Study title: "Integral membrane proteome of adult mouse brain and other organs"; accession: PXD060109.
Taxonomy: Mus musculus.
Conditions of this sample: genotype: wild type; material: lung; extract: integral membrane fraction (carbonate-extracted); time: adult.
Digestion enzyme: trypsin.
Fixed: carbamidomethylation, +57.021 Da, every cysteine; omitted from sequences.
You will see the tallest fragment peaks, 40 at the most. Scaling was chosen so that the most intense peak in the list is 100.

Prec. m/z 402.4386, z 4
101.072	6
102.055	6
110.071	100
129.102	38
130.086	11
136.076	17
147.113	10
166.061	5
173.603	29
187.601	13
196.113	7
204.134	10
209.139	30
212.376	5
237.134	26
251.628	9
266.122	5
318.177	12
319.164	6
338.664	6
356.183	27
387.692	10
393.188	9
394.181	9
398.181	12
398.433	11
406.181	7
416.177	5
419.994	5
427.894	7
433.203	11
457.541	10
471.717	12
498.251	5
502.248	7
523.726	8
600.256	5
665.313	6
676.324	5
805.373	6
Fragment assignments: y1 +K at 147.113, y2 +G at 204.134, y3 +N at 318.177, y4 +D at 433.203, y6 +DK at 676.324, y6²⁺ at 338.664, y7 +E at 805.373, y8²⁺ +H at 471.717, y11³⁺ +HQY at 457.541, b2 +HV at 237.134, b3²⁺ +H at 187.601, b4 +Q at 502.248, b4²⁺ at 251.628, b5 +Y at 665.313, b8²⁺ +HED at 523.726, y1-H2O at 129.102, y1-NH3 at 130.086, y4-NH3 at 416.177, y7-H2O²⁺ at 394.181, b3-H2O at 356.183, a2 at 209.139, prec-NH3⁴⁺ at 398.181, int(HQ) at 266.122, imm Q at 101.072, imm E at 102.055, imm H at 110.071, imm Y at 136.076, prec-NH3⁴⁺+i at 398.433
Top hit: HVHQYHEDKDNGK (prob. 99%)
PTMs: none; Molecular formula: C68H99N23O23; Calculated monoisotopic mass: 1605.7284 Da; Error: -1.9 ppm; Share of listed intensity explained: 81%; Backbone bonds with an ion: 11 of 12; Organism: Mus musculus; Precursor neutral mass: 1605.725 Da; Residues the ladder does not order: H1-V2